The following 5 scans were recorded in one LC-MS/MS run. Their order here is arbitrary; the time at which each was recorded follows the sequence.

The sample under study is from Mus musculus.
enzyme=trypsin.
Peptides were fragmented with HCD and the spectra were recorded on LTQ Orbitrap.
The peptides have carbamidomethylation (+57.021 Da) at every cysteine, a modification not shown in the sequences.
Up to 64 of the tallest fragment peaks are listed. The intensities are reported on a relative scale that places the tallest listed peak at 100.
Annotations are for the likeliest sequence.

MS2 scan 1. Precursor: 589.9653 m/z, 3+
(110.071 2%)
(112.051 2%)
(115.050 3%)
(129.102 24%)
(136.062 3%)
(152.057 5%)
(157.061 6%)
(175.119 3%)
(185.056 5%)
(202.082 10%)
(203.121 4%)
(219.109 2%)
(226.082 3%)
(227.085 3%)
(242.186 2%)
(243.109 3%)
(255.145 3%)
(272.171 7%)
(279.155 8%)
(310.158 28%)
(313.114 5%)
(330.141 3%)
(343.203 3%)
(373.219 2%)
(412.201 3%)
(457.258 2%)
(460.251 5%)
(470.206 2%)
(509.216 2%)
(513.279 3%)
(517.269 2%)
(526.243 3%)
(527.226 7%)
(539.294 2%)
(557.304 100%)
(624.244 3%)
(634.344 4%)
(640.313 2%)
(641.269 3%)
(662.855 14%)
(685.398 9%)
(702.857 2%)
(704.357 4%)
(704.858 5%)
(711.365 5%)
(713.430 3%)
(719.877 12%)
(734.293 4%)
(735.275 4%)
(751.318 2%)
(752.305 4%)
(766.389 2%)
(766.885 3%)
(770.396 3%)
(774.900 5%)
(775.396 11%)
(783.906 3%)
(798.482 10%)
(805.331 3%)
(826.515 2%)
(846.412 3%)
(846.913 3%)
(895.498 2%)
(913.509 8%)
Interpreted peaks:
m/z 557.304: y(5)
m/z 662.855: y(10)^2
m/z 719.877: y(11)^2
m/z 775.396: y(12)-NH3^2
m/z 202.082: b(2)
m/z 798.482: y(7)
m/z 685.398: y(6)
m/z 279.155: y(5)^2
m/z 913.509: y(8)
m/z 527.226: internal-GK[Biotin]D
m/z 272.171: y(2)
m/z 774.900: y(12)-H2O^2
m/z 185.056: b(2)-NH3
m/z 460.251: y(4)
m/z 711.365: y(11)-NH3^2
m/z 313.114: b(3)-NH3
m/z 634.344: y(9)^2
m/z 255.145: y(2)-NH3
m/z 412.201: internal-GK[Biotin]
m/z 526.243: internal-NGK[Biotin]
m/z 175.119: y(1)
m/z 343.203: y(6)^2
m/z 783.906: y(12)^2
m/z 330.141: b(3)
m/z 641.269: internal-NGK[Biotin]D
m/z 243.109: internal-NQ
m/z 242.186: internal-LK
m/z 539.294: y(5)-H2O
m/z 373.219: y(3)
m/z 470.206: internal-K[Biotin]D
m/z 457.258: y(8)^2
m/z 895.498: y(8)-H2O
m/z 640.313: internal-GK[Biotin]DL
Peptide call: SNQNGK[Biotin]DLKPSTPR, probability 0.90
RT (min): 48.2

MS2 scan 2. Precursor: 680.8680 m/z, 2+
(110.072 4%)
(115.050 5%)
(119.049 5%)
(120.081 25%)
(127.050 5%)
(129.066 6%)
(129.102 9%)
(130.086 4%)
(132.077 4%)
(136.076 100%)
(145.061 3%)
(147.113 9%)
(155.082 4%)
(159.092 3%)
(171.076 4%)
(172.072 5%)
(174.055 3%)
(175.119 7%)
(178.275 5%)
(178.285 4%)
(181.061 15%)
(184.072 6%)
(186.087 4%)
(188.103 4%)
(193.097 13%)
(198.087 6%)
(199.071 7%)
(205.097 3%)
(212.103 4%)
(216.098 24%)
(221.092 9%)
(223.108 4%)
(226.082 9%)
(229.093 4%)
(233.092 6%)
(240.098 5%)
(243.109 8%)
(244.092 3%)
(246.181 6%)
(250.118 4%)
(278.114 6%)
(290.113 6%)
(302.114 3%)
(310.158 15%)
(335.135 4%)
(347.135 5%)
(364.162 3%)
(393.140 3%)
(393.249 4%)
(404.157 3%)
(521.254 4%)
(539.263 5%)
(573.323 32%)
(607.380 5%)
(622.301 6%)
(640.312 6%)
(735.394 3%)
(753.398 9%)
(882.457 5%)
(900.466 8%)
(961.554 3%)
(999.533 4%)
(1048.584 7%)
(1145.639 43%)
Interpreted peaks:
m/z 1145.639: y(8)
m/z 573.323: y(8)^2
m/z 120.081: immonium F
m/z 216.098: b(2)
m/z 147.113: y(1)
m/z 129.102: y(1)-H2O
m/z 753.398: internal-PSK[Biotin]TL
m/z 900.466: internal-PSK[Biotin]TLF
m/z 199.071: b(2)-NH3
m/z 1048.584: y(7)
m/z 198.087: b(2)-H2O
m/z 640.312: internal-PSK[Biotin]T
m/z 246.181: y(2)
m/z 539.263: internal-PSK[Biotin]
m/z 607.380: y(5)
m/z 393.249: y(3)
m/z 521.254: internal-PSK[Biotin]-H2O
m/z 130.086: y(1)-NH3
m/z 188.103: a(2)
m/z 961.554: y(6)
Peptide call: SQPSK[Biotin]TLFVK, probability 0.90
RT (min): 72.6

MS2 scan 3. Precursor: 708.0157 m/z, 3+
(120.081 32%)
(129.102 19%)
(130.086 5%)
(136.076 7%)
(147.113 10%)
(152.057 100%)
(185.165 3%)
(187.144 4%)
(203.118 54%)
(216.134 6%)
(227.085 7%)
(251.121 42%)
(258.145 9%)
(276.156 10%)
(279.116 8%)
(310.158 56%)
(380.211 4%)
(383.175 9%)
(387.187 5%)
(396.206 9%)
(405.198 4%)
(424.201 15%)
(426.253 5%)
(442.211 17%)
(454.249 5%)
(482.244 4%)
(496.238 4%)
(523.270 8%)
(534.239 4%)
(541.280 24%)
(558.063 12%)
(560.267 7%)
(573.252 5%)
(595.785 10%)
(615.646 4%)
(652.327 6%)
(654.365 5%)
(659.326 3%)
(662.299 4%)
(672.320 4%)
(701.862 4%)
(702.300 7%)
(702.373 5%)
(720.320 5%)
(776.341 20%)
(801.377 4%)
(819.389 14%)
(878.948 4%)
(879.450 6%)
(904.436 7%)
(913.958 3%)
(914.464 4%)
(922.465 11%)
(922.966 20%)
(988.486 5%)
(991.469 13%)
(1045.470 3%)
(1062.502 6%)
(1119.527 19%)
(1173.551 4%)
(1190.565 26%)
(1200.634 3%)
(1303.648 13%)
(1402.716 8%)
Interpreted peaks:
m/z 251.121: a(2)
m/z 120.081: immonium F
m/z 1190.565: y(11)
m/z 541.280: internal-SK[Biotin]V
m/z 776.341: y(6)
m/z 922.966: y(15)^2 M+1
m/z 1119.527: y(10)
m/z 129.102: y(1)-H2O
m/z 442.211: internal-SK[Biotin]
m/z 424.201: internal-SK[Biotin]-H2O
m/z 819.389: b(5)
m/z 991.469: y(8)
m/z 1303.648: y(12)
m/z 922.465: y(15)^2
m/z 147.113: y(1)
m/z 595.785: y(11)^2
m/z 276.156: y(2)
m/z 258.145: y(2)-H2O
m/z 279.116: b(2)
m/z 523.270: internal-SK[Biotin]V-H2O
m/z 1402.716: y(13)
m/z 560.267: y(10)^2
m/z 904.436: y(7)
m/z 652.327: y(12)^2
m/z 216.134: internal-SK
m/z 1062.502: y(9)
m/z 879.450: y(14)^2 M+1
m/z 130.086: y(1)-NH3
m/z 573.252: internal-MSK[Biotin]
m/z 387.187: y(3)-H2O
m/z 454.249: internal-K[Biotin]V
m/z 426.253: internal-K[Biotin]V-CO
m/z 720.320: b(4)
m/z 654.365: internal-SK[Biotin]VI
m/z 701.862: y(13)^2
m/z 662.299: y(5)
m/z 914.464: b(6)-H2O
m/z 672.320: internal-MSK[Biotin]V
m/z 878.948: y(14)^2
m/z 405.198: y(3)
m/z 534.239: y(4)
m/z 496.238: y(8)^2
m/z 801.377: b(5)-H2O
m/z 913.958: y(15)-NH3^2
m/z 1045.470: y(9)-NH3
Peptide call: FMSK[Biotin]VIAGASKNQEEEK, probability 0.90
RT (min): 62.1

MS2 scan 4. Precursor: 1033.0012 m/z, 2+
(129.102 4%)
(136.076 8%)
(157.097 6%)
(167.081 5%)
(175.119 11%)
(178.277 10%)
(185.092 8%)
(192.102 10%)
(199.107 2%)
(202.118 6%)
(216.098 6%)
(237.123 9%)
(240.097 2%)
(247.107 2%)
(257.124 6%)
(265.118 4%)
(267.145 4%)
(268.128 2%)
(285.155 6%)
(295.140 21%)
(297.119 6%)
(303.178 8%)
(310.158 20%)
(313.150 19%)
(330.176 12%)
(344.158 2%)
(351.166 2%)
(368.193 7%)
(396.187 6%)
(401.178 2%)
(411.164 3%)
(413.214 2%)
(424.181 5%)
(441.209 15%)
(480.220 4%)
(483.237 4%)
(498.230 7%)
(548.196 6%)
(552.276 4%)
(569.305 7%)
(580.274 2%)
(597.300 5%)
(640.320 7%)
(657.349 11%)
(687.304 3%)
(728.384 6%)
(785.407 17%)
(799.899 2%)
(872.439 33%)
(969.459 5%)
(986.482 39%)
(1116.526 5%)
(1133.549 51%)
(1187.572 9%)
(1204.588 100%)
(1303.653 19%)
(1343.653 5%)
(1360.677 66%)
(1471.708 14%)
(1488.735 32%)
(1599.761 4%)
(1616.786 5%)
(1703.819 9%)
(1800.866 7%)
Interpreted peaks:
m/z 1204.588: y(9)
m/z 1360.677: y(11)
m/z 1133.549: y(8)
m/z 986.482: y(7)
m/z 872.439: y(6)
m/z 1488.735: y(12)
m/z 295.140: internal-PSQ-H2O
m/z 313.150: internal-PSQ
m/z 1303.653: y(10)
m/z 785.407: y(5)
m/z 441.209: internal-PSQQ
m/z 1471.708: y(12)-NH3
m/z 175.119: y(1)
m/z 657.349: y(3)
m/z 1703.819: y(14)
m/z 237.123: a(2)
m/z 136.076: immonium Y
m/z 185.092: internal-PS
m/z 303.178: y(2)
m/z 498.230: internal-PSQQG
m/z 640.320: y(3)-NH3
m/z 1800.866: y(15)
m/z 157.097: internal-GV
m/z 216.098: internal-SQ
m/z 728.384: y(4)
m/z 257.124: internal-QQ
m/z 285.155: internal-QGV
m/z 969.459: y(7)-NH3
m/z 1116.526: y(8)-NH3
m/z 597.300: internal-PSQQGV
m/z 1343.653: y(11)-NH3
m/z 1616.786: y(13)
m/z 167.081: internal-PS-H2O
m/z 129.102: internal-GV-CO
m/z 265.118: b(2)
m/z 1599.761: y(13)-NH3
m/z 483.237: internal-K[Biotin]Q
m/z 687.304: b(6)-H2O
m/z 344.158: b(3)-H2O
m/z 247.107: b(2)-H2O
m/z 799.899: y(13)-H2O^2
m/z 413.214: internal-QQGV
m/z 199.107: internal-TP
m/z 401.178: internal-SQQG
Peptide call: YTPSQQGVAFNSGAK[Biotin]QR, probability 0.90
RT (min): 62.6

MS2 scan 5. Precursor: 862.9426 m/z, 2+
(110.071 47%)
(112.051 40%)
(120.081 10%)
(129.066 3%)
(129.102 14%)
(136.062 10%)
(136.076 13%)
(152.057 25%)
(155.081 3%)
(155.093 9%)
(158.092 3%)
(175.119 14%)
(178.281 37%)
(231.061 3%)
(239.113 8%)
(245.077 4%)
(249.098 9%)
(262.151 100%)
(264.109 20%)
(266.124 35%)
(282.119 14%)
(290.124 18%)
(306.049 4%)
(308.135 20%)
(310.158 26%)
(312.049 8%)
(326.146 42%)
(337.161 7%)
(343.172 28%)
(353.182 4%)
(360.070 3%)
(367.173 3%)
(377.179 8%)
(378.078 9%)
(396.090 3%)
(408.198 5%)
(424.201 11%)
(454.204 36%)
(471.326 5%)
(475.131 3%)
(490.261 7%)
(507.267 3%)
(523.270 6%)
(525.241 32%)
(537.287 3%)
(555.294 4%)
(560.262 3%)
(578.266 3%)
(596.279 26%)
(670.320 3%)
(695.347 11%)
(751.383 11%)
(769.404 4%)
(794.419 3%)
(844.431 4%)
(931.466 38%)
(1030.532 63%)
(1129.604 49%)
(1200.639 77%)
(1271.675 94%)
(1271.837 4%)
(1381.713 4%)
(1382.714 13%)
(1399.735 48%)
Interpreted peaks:
m/z 262.151: y(2)
m/z 1271.675: y(10)
m/z 1200.639: y(9)
m/z 1030.532: y(7)
m/z 1129.604: y(8)
m/z 1399.735: y(11)
m/z 110.071: immonium H
m/z 326.146: b(3)
m/z 931.466: y(6)
m/z 454.204: b(4)
m/z 266.124: internal-HQ
m/z 525.241: b(5)
m/z 596.279: b(6)
m/z 308.135: b(3)-H2O
m/z 175.119: y(1)
m/z 1382.714: y(11)-NH3
m/z 695.347: b(7)
m/z 239.113: internal-TH
m/z 377.179: y(3)
m/z 337.161: internal-HQA
m/z 490.261: y(4)
m/z 408.198: internal-HQAA
m/z 844.431: y(5)
m/z 1381.713: y(11)-H2O
m/z 555.294: internal-SK[Biotin]I
m/z 367.173: internal-THQ
m/z 578.266: b(6)-H2O
m/z 537.287: internal-SK[Biotin]I-H2O
m/z 158.092: y(1)-NH3
m/z 794.419: b(8)
m/z 670.320: internal-SK[Biotin]ID
Peptide call: STHQAAVVSK[Biotin]IDSR, probability 0.90
RT (min): 59.3